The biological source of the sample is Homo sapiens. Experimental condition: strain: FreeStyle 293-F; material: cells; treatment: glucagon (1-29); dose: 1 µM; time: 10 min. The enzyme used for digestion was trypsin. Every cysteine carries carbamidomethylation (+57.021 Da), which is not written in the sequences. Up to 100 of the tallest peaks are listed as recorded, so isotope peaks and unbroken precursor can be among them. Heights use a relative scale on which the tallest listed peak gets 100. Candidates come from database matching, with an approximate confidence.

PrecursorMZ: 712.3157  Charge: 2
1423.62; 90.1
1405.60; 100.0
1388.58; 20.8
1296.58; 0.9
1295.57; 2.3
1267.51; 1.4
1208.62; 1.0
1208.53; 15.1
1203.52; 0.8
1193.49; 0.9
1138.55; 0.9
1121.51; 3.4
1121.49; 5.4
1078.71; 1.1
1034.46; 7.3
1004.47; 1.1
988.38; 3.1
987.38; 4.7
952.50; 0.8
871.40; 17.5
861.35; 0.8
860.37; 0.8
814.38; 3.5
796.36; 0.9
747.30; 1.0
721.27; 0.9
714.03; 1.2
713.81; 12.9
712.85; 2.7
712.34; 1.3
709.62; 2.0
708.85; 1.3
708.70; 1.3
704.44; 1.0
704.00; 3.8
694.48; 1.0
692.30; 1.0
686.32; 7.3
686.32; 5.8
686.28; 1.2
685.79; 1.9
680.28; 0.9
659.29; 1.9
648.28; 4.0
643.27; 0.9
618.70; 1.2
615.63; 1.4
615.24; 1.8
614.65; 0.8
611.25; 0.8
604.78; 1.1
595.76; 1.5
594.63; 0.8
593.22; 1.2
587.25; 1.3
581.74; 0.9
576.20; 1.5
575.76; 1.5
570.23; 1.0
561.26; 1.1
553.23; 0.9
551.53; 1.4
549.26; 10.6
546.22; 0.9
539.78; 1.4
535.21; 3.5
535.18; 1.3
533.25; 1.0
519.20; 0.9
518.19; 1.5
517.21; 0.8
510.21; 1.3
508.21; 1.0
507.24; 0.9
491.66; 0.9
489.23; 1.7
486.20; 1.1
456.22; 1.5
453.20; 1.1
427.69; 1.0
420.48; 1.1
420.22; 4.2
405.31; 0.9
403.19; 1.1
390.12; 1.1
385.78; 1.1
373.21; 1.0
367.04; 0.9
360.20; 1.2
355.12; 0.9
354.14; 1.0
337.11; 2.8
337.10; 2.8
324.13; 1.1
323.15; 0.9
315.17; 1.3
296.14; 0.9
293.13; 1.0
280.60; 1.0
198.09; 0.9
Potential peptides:
- QSSSYGQHESASR, 0.99
Elemental formula: C56H86N20O24
Calculated mass: 1422.6124 Da
Precursor mass error: +3.1 ppm
Intensity explained: 45%
Measured neutral mass: 1422.617 Da
Residues the ladder does not order: S12-R13
Peak assignments: 198.09 b2-H2O, 323.15 int GQH, 354.14 int HES, 403.19 y4-NH3, 420.22 y4, 427.69 y8-NH3^2+, 535.21 b5-H2O, 546.22 b10^2+, 549.26 y5, 553.23 b5, 561.26 y10^2+, 581.74 b11^2+, 593.22 b6-NH3, 595.76 y11-H2O^2+, 648.28 y12^2+, 686.32 y6, 721.27 b7-NH3, 796.36 y7-H2O, 814.38 y7, 871.40 y8, 987.38 b9-NH3, 988.38 b9-NH3 M+1, 1034.46 y9, 1121.51 y10, 1208.53 y11, 1295.57 y12, 1296.58 y12 M+1, 1423.62 prec